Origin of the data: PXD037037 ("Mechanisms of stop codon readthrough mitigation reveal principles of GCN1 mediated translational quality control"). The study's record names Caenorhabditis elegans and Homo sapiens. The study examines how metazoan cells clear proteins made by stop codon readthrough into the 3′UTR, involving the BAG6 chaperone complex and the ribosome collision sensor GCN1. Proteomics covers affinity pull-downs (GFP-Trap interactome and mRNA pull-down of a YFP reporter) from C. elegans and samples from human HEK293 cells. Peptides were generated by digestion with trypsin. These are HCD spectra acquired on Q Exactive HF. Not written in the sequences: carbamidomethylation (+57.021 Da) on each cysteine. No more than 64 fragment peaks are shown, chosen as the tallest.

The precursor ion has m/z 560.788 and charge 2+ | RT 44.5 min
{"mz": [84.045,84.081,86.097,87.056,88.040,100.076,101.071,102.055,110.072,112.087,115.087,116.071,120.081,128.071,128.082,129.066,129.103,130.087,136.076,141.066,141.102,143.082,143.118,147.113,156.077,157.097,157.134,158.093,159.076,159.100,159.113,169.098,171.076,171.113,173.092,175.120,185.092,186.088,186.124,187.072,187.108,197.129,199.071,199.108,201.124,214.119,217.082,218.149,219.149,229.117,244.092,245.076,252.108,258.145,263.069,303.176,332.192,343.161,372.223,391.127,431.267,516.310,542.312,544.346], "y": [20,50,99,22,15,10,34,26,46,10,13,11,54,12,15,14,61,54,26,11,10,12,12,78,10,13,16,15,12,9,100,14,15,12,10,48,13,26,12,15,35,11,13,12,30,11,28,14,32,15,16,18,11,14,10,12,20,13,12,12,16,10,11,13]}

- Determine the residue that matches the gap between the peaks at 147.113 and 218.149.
  Observed 71.036, residue mass 71.037, matched to alanine (A).

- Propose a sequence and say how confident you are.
  SVDM(ox)QLVNAK - almost certain

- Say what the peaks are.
  159.113 [a2] | 86.097 [imm L/I] | 147.113 [y1] | 129.103 [y1-H2O] | 130.087 [y1-NH3] | 84.081 [imm K-NH3] | 187.108 [b2] | 101.071 [imm Q] | 201.124 [y2-NH3] | 87.056 [imm N] | 84.045 [imm Q-NH3] | 332.192 [y3] | 88.040 [imm D] | 218.149 [y2] | 169.098 [b2-H2O] | 544.346 [y5] | 391.127 [DM(ox)Q internal]

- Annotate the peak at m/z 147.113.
  You are looking at y1 at m/z 147.113, which corresponds to the last residue (K), charge 1+.

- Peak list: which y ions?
  y1, y2, y3 and y5.

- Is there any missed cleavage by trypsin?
  None present.